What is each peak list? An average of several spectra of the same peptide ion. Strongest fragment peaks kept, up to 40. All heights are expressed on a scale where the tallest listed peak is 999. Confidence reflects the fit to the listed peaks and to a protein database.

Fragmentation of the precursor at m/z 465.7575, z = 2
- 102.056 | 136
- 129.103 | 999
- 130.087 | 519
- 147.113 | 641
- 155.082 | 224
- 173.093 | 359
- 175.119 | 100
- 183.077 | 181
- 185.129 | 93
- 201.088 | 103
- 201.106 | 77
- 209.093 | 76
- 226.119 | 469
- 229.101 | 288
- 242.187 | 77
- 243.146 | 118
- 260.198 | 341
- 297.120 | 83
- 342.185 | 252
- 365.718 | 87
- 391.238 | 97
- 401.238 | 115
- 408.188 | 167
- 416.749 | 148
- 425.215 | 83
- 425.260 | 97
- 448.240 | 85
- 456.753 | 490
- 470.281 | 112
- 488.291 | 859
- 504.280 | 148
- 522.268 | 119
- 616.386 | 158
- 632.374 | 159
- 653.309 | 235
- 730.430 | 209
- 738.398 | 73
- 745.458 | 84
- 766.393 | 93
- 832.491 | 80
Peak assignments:
147.113 y1 +K
260.198 y2 +L
391.238 y3 +M
488.291 y4 +P
616.386 y5 +K
730.430 y6 +N
365.718 y6++
401.238 y7++ +A
201.088 b2 +EA
129.103 y1-H2O
130.087 y1-NH3
242.187 y2-H2O
470.281 y4-H2O
183.077 b2-H2O
297.120 b3-H2O
425.215 b4-H2O
522.268 b5-H2O
653.309 b6-H2O
766.393 b7-H2O
102.056 a1
173.093 a2
456.753 precursor-H2O++
201.106 int(PM-CO)
229.101 int(PM)
243.146 int(NK)
342.185 int(PML)
Peptide: EANKPMLK (very high)
Mods: none
Theoretical neutral mass: 929.5004 Da
Backbone bonds with an ion: 7 of 7
Protein match: Potassium binding protein Kbp (kbp, P0ADE6)
Position in protein: 126-133

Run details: Sample origin: Escherichia coli. The data were collected using HCD fragmentation.